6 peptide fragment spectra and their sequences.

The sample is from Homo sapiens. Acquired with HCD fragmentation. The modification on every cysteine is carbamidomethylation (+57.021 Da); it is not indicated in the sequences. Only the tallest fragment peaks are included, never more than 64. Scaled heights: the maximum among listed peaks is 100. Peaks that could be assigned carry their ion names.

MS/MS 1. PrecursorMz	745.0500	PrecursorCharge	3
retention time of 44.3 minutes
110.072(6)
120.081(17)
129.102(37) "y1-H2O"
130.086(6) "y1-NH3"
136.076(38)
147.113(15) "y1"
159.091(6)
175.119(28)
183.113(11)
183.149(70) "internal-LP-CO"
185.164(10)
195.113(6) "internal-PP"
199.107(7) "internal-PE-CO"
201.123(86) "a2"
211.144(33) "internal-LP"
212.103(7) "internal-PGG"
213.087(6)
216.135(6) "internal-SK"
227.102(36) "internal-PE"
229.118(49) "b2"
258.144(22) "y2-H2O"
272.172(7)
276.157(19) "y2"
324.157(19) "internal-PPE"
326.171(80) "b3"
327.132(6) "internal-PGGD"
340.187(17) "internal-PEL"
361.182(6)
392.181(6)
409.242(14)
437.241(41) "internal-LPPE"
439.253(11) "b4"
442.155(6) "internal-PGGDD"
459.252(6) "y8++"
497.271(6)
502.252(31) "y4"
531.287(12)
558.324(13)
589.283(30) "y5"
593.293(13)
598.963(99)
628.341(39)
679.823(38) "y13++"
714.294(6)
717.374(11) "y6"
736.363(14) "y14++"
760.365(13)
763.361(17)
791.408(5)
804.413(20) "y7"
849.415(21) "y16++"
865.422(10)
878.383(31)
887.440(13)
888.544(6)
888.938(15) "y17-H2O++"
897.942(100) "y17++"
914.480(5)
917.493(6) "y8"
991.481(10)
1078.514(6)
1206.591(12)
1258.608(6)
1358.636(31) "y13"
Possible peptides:
1. DLPLPPELPGGDDLSKSPEEK (confidence 90%)
Calculated mass: 2232.1162 Da; Precursor error: +5.4 ppm; Protein's organism: Homo sapiens; Precursor neutral mass: 2232.128 Da

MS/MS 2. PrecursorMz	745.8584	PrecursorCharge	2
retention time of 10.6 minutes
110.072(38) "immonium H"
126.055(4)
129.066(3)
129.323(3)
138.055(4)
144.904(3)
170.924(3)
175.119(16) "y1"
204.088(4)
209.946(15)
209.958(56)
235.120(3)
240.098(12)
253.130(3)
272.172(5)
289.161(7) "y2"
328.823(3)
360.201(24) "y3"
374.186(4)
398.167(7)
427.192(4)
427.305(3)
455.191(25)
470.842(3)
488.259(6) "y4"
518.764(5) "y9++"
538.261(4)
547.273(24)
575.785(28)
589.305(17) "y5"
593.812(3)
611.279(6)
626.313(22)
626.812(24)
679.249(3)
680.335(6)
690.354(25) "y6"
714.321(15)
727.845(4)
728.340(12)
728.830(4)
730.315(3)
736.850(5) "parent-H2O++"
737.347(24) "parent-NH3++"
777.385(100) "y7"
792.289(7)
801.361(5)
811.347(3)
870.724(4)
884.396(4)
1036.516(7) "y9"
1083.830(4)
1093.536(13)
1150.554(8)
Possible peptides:
1. [Acetyl]-M[Oxidation]HKMKSTTQANR (confidence 90%)
Calculated mass: 1489.7130 Da; Precursor error: -7.2 ppm; Protein's organism: Homo sapiens; Precursor neutral mass: 1489.702 Da

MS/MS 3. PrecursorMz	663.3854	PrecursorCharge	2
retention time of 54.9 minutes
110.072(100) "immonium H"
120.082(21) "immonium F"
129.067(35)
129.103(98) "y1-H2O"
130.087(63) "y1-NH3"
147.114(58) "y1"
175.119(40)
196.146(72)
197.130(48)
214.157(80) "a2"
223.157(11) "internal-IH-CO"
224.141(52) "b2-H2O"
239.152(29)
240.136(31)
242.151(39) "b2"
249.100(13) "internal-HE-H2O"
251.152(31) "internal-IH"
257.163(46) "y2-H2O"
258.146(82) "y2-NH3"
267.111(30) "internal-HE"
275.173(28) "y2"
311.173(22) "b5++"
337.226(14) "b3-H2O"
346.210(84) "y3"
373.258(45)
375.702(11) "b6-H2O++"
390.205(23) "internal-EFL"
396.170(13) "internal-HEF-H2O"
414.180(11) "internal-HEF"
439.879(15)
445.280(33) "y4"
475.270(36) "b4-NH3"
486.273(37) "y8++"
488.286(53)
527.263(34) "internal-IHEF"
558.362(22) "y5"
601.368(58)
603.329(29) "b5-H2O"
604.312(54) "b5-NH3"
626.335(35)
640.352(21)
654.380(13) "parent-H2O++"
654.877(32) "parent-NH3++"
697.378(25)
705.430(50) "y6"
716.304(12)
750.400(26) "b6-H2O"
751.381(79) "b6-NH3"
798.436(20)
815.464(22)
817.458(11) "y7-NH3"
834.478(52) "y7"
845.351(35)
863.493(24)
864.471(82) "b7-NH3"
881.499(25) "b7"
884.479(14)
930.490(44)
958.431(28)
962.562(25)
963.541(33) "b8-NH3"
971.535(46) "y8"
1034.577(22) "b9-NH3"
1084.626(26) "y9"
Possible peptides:
1. QIIHEFLVAQK (confidence 99%)
Calculated mass: 1324.7503 Da; Precursor error: +4.5 ppm; Protein's organism: Homo sapiens; Precursor neutral mass: 1324.756 Da

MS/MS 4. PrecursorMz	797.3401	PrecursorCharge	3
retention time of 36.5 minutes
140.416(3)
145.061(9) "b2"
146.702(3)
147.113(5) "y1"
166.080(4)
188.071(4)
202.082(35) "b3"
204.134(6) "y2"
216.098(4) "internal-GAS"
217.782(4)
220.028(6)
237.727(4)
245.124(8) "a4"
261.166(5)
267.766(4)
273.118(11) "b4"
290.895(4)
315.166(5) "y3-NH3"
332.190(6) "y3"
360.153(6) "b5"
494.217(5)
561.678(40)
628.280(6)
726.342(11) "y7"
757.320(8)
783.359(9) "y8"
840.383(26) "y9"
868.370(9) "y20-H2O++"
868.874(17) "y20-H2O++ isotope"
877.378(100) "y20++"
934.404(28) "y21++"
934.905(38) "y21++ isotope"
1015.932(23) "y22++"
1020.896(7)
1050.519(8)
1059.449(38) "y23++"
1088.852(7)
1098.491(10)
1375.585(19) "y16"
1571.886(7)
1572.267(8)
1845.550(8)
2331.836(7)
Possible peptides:
1. SGGASYNPGSHGGYGGGSGGGSSYQGK (confidence 99%)
Calculated mass: 2388.9955 Da; Precursor error: +1.2 ppm; Protein's organism: Homo sapiens; Precursor neutral mass: 2388.998 Da

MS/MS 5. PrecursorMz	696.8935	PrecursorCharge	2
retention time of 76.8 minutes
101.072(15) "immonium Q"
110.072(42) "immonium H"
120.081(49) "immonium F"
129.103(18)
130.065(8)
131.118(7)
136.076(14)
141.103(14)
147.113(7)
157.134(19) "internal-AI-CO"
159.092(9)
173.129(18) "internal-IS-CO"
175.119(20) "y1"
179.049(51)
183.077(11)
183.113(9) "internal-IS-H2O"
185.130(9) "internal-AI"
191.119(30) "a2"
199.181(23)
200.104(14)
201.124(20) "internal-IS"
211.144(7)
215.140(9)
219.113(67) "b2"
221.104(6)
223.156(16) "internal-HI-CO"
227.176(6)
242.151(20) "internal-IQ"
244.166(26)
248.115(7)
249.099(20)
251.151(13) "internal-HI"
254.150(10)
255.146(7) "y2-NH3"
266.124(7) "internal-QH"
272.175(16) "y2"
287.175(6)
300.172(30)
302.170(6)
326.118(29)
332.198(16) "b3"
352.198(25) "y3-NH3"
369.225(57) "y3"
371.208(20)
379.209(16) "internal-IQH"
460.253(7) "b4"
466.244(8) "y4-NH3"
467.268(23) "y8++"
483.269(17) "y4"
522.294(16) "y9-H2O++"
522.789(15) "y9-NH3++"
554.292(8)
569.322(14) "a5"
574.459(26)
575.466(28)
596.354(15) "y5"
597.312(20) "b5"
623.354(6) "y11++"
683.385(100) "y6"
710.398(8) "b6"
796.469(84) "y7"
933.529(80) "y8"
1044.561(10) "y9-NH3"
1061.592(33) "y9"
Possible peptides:
1. FAIQHISLNPPR (confidence 99%)
Calculated mass: 1391.7674 Da; Precursor error: +3.6 ppm; Protein's organism: Homo sapiens; Precursor neutral mass: 1391.772 Da

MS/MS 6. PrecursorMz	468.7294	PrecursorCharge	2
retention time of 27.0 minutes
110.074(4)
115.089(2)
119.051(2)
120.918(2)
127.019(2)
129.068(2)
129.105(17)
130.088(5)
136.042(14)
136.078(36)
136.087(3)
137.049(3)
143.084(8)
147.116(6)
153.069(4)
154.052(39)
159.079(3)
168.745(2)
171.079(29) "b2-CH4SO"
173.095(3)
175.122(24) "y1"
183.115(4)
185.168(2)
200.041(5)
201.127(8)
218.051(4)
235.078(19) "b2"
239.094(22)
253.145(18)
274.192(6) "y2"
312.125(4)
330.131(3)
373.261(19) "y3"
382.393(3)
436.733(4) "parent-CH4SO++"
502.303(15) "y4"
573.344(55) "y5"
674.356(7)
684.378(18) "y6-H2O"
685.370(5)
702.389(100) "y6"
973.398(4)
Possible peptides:
1. SM[Oxidation]EAEVVR (confidence 99%)
Calculated mass: 935.4382 Da; Precursor error: +6.4 ppm; Protein's organism: Homo sapiens; Precursor neutral mass: 935.444 Da